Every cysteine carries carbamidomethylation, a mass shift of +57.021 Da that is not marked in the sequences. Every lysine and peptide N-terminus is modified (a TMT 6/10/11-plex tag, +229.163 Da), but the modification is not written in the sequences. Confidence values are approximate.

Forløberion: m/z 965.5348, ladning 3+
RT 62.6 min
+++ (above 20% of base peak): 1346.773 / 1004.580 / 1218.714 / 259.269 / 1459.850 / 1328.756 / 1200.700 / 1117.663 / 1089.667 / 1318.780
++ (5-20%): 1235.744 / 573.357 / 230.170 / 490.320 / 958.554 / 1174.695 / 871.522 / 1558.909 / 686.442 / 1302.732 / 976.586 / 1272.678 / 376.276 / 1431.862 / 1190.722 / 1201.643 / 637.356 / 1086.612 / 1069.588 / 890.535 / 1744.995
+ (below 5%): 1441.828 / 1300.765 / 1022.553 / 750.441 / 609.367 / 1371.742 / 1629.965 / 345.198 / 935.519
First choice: DKTSNITQLVADQSGQIM[Oxidation]NK
How sure: 99%
Theoretical neutral mass: 2893.5788 Da; Mass error: +1.3 ppm; Explained intensity: 83%; Backbone bonds with an ion: 15 of 19; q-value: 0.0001; Protein match: Uncharacterized protein YtxH (ytxH, P40780); Residues: 72-91; Measured neutral mass: 2893.583 Da; Order not shown by the fragments: K2-S4, V10-A11, G15-Q16
Peak annotations: y1 at 376.276, y2 at 490.320, y3 at 637.356, y4 at 750.441, y6 at 935.519, y7 at 1022.553, b1 at 345.198, b4 at 890.535, b5 at 1004.580, b6 at 1117.663, b7 at 1218.714, b8 at 1346.773, b9 at 1459.850, b11 at 1629.965, b12 at 1744.995, y3-64 at 573.357, y4-64 at 686.442, y6-64 at 871.522, y7-64 at 958.554, y8-64 at 1086.612, y9-64 at 1201.643, y10-64 at 1272.678, y11-64 at 1371.742, b7-18 at 1200.700, b8-18 at 1328.756, a5 at 976.586, a6 at 1089.667, a7 at 1190.722, a8 at 1318.780, a9 at 1431.862, cleaved tag at 230.170

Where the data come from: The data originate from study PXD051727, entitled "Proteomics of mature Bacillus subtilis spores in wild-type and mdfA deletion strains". The analysed material came from Bacillus subtilis PY79. The sample: strain: PY79; material: mature spores; extract: high pH reversed-phase peptide fraction; fraction: 5. Protein cleavage by trypsin. Analysis was carried out on Orbitrap Fusion.